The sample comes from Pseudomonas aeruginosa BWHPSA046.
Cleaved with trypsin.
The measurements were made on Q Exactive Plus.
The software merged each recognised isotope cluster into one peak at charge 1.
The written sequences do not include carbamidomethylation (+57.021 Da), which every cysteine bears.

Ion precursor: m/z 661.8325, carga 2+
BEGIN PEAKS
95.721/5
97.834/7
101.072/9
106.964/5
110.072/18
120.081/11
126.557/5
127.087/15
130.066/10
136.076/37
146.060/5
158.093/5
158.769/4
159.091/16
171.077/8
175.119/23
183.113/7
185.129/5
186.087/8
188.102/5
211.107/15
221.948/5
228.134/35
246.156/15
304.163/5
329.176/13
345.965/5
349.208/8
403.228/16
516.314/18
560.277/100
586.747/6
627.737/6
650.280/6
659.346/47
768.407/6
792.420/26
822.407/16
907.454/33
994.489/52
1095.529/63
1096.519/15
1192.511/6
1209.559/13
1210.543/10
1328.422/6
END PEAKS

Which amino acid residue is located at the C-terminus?
The residue is arginine (R).

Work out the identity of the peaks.
y1 +R = 175.119; y2 +E = 304.163; y3 +V = 403.228; y4 +I = 516.314; y6 +EF = 792.420; y7 +D = 907.454; y8 +S = 994.489; y9 +T = 1095.529; y10 +N = 1209.559; b2 +IN = 228.134; b3 +T = 329.176; y1-NH3 = 158.093; b2-NH3 = 211.107; immonium F = 120.081

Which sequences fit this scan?
INTSDEFIVER
Conf.: firm, 99%

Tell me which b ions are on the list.
b2 and b3.

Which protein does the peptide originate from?
Anthraniloyl-CoA anthraniloyltransferase (pqsD, P20582), residues 27 to 37.

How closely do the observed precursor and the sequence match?
Error -0.7 ppm vs. calculated m/z 661.8330.